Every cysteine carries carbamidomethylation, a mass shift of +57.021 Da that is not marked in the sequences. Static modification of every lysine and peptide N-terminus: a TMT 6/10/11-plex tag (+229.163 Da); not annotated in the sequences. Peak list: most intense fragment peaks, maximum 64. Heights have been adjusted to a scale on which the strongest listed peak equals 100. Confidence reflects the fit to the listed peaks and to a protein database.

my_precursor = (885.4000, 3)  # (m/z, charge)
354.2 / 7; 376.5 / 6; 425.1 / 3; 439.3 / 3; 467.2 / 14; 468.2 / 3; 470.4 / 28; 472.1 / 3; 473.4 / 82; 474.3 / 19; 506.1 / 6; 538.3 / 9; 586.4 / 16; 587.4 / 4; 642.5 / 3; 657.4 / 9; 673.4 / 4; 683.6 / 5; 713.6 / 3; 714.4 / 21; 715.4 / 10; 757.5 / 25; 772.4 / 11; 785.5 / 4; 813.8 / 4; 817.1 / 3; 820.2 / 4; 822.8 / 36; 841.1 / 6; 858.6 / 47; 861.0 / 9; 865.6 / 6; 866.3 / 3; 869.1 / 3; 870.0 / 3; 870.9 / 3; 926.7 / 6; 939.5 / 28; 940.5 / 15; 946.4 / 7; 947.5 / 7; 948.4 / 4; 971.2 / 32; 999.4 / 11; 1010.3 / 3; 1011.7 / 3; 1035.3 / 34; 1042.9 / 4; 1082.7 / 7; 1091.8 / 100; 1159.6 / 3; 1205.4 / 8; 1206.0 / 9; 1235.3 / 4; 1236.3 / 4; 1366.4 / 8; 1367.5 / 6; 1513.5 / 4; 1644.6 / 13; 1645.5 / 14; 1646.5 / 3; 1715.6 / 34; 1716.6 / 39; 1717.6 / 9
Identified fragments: 473.4 y(2) | 586.4 y(3) | 657.4 y(4) | 714.4 y(5) | 785.5 y(6) | 939.5 y(8) | 470.4 y(8)++ | 1235.3 b(8) | 1366.4 b(9) | 1513.5 b(10) | 757.5 b(10)++ | 1644.6 b(11) | 822.8 b(11)++ | 1715.6 b(12) | 858.6 b(12)++ | 971.2 b(15)++ | 999.4 b(16)++ | 1035.3 b(17)++ | 1091.8 b(18)++ | 772.4 b(5)-H2O | 813.8 b(11)-H2O++ | 474.3 y(2) isotope | 587.4 y(3) isotope | 715.4 y(5) isotope | 940.5 y(8) isotope | 1236.3 b(8) isotope | 1367.5 b(9) isotope | 1645.5 b(11) isotope | 1716.6 b(12) isotope
Peptide call: DNDSESDY(ph)MFMAPGAGAIPK
P(correct): 0.45
Other contenders: DNDSES(ph)DYMFMAPGAGAIPK [0.35]; DNDS(ph)ESDYMFMAPGAGAIPK [0.20]
Too few site-determining ions to place the modification firmly.
Source protein: Insulin receptor substrate 4 (IRS4, O14654); Protein positions: 772-791; Measured neutral mass: 2653.178 Da

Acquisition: organism=Homo sapiens. Sample details: strain: HEK293T; material: cells; extract: phosphopeptide enrichment (Fe-NTA); fraction: 6. Digestion of the proteins employed trypsin. Note that the data were acquired on Orbitrap Fusion Lumos with CID fragmentation. Fragment masses are of low resolution, good to about 0.5 m/z.